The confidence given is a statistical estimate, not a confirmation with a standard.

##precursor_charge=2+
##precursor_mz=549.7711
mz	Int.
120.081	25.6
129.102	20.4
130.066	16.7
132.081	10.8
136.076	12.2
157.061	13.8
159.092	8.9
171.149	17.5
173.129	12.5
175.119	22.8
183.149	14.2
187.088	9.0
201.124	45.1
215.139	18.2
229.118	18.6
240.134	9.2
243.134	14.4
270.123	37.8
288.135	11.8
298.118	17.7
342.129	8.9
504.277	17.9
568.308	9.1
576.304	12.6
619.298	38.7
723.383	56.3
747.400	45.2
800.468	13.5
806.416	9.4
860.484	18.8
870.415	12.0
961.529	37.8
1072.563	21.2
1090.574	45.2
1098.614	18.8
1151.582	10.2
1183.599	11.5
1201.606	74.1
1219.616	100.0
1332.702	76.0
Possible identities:
- DIM[Oxidation]PNFFAK 90%
Mods: oxidation on M3
Share of listed intensity explained: 19%
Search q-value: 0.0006
Organism: Sordaria macrospora
Precursor neutral mass: 1097.528 Da
Annotated peaks:
y6 723.383
y7 870.415
b2 229.118
y1-H2O 129.102
y7-CH4SO 806.416
a2 201.124
Imm-F 120.081

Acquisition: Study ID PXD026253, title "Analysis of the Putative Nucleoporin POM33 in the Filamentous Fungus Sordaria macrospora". Sample origin: Sordaria macrospora. The study asks which proteins interact with the putative nucleoporin POM33 in Sordaria macrospora, and whether it anchors the STRIPAK complex. TagRFP-T pulldowns from a POM33-TagRFP-T complemented deletion strain were compared with a free TagRFP-T control strain, with three biological replicates in two independent experiments, followed by label-free quantification. Sample details: material: mycelium; medium: biomalt maize medium (BMM), liquid; time: 3 days growth; extract: anti-TagRFP-T pulldown, in-gel tryptic digest. The proteins were cleaved with trypsin. MS/MS acquired on Q Exactive HF. Charge deconvolution was applied to those fragments whose charge was readable.